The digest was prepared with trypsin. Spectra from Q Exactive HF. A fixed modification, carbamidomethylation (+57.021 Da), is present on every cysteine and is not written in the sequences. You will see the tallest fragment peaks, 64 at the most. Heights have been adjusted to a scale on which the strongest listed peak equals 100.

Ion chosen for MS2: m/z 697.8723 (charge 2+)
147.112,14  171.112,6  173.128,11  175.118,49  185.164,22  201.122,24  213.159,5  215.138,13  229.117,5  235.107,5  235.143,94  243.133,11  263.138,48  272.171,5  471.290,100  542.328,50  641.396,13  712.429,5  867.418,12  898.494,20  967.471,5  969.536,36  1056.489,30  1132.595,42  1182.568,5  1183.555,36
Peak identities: [(147.11, "y1 +K"), (471.29, "y4 +PNL"), (542.33, "y5 +A"), (641.40, "y6 +V"), (898.49, "y8 +EQ"), (969.54, "y9 +A"), (1132.60, "y10 +Y"), (263.14, "b2 +YV"), (235.14, "a2"), (171.11, "internal-VA"), (235.11, "internal-YA")]
Likeliest peptide: YVYAEQVAPNLK
Probability correct: 0.99
Modifications: none; Chemical formula: C65H99N15O19; Mass error: +4.2 ppm; Share of listed intensity explained: 64%; Cleavages seen: 7 of 11; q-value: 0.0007; Residues the ladder does not order: Y1-V2, E5-Q6, P9-L11